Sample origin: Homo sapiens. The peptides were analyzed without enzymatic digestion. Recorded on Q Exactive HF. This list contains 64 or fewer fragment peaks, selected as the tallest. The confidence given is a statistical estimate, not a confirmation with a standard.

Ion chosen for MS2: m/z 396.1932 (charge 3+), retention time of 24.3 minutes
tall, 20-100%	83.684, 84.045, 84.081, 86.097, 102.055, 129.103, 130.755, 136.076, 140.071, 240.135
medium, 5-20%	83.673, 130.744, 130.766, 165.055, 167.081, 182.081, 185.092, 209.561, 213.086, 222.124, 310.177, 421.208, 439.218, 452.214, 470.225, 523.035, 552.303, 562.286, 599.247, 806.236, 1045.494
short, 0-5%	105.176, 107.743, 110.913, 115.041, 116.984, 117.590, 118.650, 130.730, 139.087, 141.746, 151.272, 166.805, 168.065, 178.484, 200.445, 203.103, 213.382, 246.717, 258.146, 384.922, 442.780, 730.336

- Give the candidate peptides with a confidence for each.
  #1 KEM(+15.99)TEIEKY, firm, 99%

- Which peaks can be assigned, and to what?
  84.045 Imm-E-H2O
84.081 Imm-K-NH3
86.097 Imm-L/I
102.055 Imm-E
136.076 Imm-Y
182.081 y1
240.135 b2-H2O
258.146 b2
310.177 y2
421.208 y3-H2O
439.218 y3
552.303 y4

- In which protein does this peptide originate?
  ATP-binding cassette sub-family B member 10, mitochondrial (ABCB10, Q9NRK6), residues 369 to 377.

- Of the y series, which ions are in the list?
  y1, y2, y3 and y4.

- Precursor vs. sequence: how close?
  The computed m/z is 396.1935; the error is therefore -0.8 ppm.